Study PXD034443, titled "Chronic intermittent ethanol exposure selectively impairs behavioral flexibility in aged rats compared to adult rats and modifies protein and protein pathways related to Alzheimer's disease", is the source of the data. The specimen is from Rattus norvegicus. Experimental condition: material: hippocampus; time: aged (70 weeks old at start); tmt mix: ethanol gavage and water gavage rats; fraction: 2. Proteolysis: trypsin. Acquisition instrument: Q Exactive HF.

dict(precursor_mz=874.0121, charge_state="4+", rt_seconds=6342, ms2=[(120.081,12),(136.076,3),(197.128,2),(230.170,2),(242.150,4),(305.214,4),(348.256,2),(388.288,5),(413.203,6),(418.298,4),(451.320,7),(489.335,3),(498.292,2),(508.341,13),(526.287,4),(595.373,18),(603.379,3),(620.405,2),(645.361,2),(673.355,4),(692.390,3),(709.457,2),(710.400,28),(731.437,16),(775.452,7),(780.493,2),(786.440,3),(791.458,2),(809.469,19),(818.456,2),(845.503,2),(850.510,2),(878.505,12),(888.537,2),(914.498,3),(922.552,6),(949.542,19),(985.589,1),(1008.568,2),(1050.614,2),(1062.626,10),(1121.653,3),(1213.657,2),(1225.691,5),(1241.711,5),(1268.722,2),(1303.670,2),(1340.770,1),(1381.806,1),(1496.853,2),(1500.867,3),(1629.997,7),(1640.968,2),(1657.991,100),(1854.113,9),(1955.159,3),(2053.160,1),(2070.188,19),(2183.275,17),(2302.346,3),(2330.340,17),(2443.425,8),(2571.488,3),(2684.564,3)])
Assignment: [TMTpro]-LANQFALYK[TMTpro]PVTDLFLQLVDSGK[TMTpro], very high
Precursor mass error: -0.6 ppm; Intensity explained: 88%; Backbone bonds with an ion: 21 of 22; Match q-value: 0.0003; Protein match: Leucine-rich PPR motif-containing protein, mitochondrial (Lrpprc, Q5SGE0); Protein positions: 1242-1264; Taxon: Rattus norvegicus; Stretches of unproven order: P10-V11
Marked peaks: b9 at 1657.99 | y4 at 710.40 | b13 at 2070.19 | y5 at 809.47 | b6 at 949.54 | y3 at 595.37 | b14 at 2183.28 | b15 at 2330.34 | b4 at 731.44 | y2 at 508.34 | b5 at 878.51 | immonium F at 120.08 | b7 at 1062.63 | b11 at 1854.11 | b16 at 2443.43 | y1 at 451.32 | a9 at 1630.00 | internal PVTD at 413.20 | y6 at 922.55 | b8 at 1225.69 | internal PVTDL at 526.29 | internal PVTDLF at 673.36 | internal LQ at 242.15 | b1 at 418.30 | intact tag at 305.21 | b12 at 1955.16 | b3 at 603.38 | a15 at 2302.35 | b18 at 2684.56 | b17 at 2571.49 | immonium Y at 136.08 | y4-H2O at 692.39 | b2 at 489.34 | internal ALYK[TMTpro] at 780.49 | b9-NH3 at 1640.97 | internal LYK[TMTpro] at 709.46 | y7 at 1050.61 | y5-H2O at 791.46 | internal PV at 197.13 | a5 at 850.51 | y19++ at 1381.81 | b13-NH3 at 2053.16